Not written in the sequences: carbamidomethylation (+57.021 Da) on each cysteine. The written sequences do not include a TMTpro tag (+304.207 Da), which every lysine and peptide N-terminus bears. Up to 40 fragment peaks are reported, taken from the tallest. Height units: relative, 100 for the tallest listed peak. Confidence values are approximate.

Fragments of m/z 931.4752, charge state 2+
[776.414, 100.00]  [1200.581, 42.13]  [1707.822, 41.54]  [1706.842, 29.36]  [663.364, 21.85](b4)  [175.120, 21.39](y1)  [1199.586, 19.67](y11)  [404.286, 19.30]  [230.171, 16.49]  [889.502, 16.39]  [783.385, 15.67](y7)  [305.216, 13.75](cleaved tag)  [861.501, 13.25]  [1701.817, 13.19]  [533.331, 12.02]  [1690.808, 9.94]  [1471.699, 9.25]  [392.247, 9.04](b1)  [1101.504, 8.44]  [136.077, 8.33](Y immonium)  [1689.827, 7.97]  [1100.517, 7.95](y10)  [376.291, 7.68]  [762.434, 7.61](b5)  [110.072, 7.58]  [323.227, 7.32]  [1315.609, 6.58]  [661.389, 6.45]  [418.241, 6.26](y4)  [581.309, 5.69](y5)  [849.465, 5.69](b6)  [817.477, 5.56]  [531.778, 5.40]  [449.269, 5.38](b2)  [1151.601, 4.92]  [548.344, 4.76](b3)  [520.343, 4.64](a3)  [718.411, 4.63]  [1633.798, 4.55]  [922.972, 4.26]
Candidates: {"SGVDVSTEAMYAATR": 0.99}
Molecular formula: C72[13C]7H129N19[15N]2O28S
Mass error: +7.9 ppm
Matched intensity: 28%
Precursor neutral mass: 1860.936 Da

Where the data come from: Taxonomy: Mus musculus. Sample conditions: material: medial prefrontal cortex. The proteins underwent trypsin digestion. Tandem mass spectra were obtained on Orbitrap Fusion Lumos.